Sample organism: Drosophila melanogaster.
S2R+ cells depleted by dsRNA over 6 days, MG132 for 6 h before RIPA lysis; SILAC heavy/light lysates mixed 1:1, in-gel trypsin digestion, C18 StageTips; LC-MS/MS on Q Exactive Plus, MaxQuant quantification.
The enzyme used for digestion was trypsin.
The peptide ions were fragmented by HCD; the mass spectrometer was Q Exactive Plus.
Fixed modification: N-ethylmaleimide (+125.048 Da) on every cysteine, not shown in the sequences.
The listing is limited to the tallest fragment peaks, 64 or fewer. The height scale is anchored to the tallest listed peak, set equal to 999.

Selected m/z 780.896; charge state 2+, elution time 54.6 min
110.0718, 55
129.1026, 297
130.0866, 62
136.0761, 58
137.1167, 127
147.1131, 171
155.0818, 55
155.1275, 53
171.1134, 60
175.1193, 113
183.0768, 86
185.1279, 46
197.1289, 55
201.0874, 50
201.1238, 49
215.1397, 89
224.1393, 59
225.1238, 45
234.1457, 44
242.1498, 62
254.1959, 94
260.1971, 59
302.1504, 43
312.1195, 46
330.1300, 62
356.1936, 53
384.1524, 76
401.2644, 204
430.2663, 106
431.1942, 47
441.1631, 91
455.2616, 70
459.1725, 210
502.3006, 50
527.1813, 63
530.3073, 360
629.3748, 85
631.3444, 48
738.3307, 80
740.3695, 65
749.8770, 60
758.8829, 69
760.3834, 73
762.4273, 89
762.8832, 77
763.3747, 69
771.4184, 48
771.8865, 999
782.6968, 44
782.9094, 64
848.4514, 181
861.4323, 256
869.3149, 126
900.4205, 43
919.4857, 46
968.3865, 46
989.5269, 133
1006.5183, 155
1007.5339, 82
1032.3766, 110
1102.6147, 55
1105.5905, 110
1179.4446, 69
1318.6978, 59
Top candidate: [Acetyl]-TGEELKTEENQLK (fair, 80%); or anything else (speculative, 20%)
Precursor neutral mass: 1559.777 Da
Matched peaks: prec-H2O++ 771.89, y(1)-H2O 129.10, y(7) 861.43, b(4) 459.17, y(1) 147.11, y(8) 989.53, b(4)-H2O 441.16, b(2)-H2O 183.08, y(6) 760.38, y(1)-NH3 130.09, b(3) 330.13, y(2) 260.20, y(9) 1102.61, int NQL 356.19, y(4) 502.30, b(2) 201.09, y(5) 631.34, b(3)-H2O 312.12